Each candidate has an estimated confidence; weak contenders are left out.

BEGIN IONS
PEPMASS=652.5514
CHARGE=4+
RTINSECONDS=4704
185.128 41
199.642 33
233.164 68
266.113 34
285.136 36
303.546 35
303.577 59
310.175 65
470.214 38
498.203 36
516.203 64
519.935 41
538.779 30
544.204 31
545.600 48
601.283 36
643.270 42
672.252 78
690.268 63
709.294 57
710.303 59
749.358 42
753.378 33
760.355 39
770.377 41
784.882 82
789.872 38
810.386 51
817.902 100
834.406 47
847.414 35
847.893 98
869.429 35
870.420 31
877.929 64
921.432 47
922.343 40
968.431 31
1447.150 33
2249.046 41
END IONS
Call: HFGC[Propionamide]SSYSVANNEKEIM[Oxidation]AEIYK
ID confidence: 90%
Molecular formula: C113H171N29O38S2 | Precursor error: -0.6 ppm | Matched intensity: 36% | Backbone bonds with an ion: 9 of 21 | Observed mass: 2606.176 Da
Peak annotations: y2 = 310.175, y6 = 770.377, y12²⁺ = 749.358, y13²⁺ = 784.882, y14²⁺ = 834.406, y15²⁺ = 877.929, b2 = 285.136, b4 = 516.203, b6 = 690.268, y15-NH3²⁺ = 869.429, y19-NH3 = 2249.046, b6-H2O = 672.252, b8-H2O = 922.343

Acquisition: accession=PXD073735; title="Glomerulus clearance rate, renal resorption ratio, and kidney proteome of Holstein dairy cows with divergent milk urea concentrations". Material from Bos taurus was analysed. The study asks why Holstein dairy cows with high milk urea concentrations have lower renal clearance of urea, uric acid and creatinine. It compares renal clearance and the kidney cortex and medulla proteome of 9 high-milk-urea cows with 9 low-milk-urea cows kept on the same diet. The protein sample was treated with trypsin for digestion. The mass spectrometer was Q Exactive HF.